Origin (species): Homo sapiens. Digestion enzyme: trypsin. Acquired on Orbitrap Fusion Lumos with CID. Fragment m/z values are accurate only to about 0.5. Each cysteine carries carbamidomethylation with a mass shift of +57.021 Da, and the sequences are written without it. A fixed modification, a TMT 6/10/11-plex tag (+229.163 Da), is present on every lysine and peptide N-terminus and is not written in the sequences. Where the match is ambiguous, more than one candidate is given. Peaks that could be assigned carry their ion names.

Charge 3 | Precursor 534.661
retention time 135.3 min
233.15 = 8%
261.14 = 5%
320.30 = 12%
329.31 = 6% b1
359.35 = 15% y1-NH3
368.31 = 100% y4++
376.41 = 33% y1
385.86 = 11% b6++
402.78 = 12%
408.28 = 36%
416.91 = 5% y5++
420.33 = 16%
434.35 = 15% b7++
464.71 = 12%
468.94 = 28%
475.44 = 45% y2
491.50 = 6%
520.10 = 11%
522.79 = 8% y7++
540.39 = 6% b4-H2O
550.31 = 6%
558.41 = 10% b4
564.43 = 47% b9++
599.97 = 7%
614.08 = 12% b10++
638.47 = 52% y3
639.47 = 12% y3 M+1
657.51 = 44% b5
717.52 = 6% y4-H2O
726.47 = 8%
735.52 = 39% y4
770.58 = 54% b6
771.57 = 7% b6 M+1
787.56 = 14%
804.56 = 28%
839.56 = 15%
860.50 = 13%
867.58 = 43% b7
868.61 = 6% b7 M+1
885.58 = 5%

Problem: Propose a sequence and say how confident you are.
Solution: VAASVLN[Ammonia-loss]PYVK
Conf.: 90%
Also possible: nothing close

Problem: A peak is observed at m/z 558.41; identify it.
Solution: The signal at m/z 558.41 corresponds to b4, namely the first 4 residues (VAAS), charge 1+.